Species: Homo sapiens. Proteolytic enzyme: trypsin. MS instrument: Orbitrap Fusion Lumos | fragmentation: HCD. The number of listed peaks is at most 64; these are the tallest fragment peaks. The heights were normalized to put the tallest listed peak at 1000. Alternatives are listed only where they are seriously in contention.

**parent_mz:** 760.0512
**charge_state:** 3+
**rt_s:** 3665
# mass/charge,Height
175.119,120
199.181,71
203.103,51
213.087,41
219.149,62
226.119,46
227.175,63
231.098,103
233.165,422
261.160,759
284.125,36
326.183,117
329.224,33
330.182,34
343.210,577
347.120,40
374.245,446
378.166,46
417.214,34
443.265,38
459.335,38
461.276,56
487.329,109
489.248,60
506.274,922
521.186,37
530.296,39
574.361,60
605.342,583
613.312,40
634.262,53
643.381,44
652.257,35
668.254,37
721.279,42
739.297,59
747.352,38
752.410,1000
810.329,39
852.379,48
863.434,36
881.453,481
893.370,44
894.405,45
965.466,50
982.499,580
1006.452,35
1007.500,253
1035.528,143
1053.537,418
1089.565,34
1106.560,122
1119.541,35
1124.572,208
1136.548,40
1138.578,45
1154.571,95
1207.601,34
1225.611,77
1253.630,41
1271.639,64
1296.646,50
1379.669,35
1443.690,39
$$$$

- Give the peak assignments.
  175.119: y1 | 343.210: y3 | 506.274: y4 | 605.342: y5 | 752.410: y6 | 881.453: y7 | 982.499: y8 | 1053.537: y9 | 1124.572: y10 | 1271.639: y11 | 1443.690: y13 | 261.160: b2 | 374.245: b3 | 487.329: b4 | 574.361: b5 | 1007.500: b10 | 1154.571: b11 | 1225.611: b12 | 1296.646: b13 | 326.183: y3-NH3 | 489.248: y4-NH3 | 863.434: y7-H2O | 965.466: y8-NH3 | 1035.528: y9-H2O | 1106.560: y10-H2O | 1253.630: y11-H2O | 643.381: b6-H2O | 1207.601: b12-H2O | 233.165: a2 | 459.335: a4 | 199.181: int IL-CO | 203.103: int TE-CO | 213.087: int TE-H2O | 227.175: int IL | 231.098: int TE | 347.120: int SSGD | 378.166: int TEF | 461.276: int FILS

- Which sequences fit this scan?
  LFILSSSSGDFAATEFVYPAR
Match confidence: 99%
Lower-ranked matches: none

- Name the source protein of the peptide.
  Supervillin (SVIL, O95425), residues 2003 to 2023.

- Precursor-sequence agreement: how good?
  Using the theoretical m/z of 760.0512, one obtains an error of 0.0 ppm.

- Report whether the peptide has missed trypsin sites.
  No.

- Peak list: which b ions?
  b2, b3, b4, b5, b10, b11, b12 and b13.